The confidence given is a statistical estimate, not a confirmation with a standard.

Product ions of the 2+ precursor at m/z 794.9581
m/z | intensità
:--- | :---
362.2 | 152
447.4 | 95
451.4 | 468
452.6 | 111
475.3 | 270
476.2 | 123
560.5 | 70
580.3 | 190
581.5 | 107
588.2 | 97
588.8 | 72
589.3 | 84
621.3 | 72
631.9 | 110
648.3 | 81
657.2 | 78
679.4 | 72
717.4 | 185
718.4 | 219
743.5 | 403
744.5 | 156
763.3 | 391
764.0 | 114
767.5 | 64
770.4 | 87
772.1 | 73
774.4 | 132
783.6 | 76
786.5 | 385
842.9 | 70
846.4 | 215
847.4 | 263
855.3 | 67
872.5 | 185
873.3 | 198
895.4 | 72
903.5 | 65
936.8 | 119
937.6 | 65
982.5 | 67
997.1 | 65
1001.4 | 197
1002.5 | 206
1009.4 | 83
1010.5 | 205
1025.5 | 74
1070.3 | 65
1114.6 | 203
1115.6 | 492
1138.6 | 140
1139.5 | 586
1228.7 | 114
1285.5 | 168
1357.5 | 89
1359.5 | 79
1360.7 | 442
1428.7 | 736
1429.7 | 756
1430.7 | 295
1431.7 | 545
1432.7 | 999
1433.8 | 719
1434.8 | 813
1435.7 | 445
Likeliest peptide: (+304.21)-GILEEYEK(+304.21), 99%
Monoisotopic mass: 1587.9005 Da; Organism: Mus musculus; Neutral mass: 1587.902 Da
Fragment assignments:
| m/z | ion |
|---|---|
| 362.2 | b1 |
| 447.4 | a2 |
| 451.4 | y1 |
| 475.3 | b2 |
| 560.5 | a3 |
| 580.3 | y2 |
| 588.2 | b3 |
| 717.4 | b4 |
| 743.5 | y3 |
| 744.5 | y3 isotope |
| 846.4 | b5 |
| 855.3 | y4-NH3 |
| 872.5 | y4 |
| 1001.4 | y5 |
| 1009.4 | b6 |
| 1114.6 | y6 |
| 1138.6 | b7 |

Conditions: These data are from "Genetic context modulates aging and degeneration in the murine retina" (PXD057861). The sample was sourced from Mus musculus. Experimental condition: material: retina; mixed conditions: nine mouse strains at 4, 12 and 18 months, both sexes, plus pooled carrier channel. Enzymatic digestion was performed using trypsin. The peptide ions were fragmented by CID; the mass spectrometer was Orbitrap Eclipse. Fragment masses are of low resolution, good to about 0.5 m/z.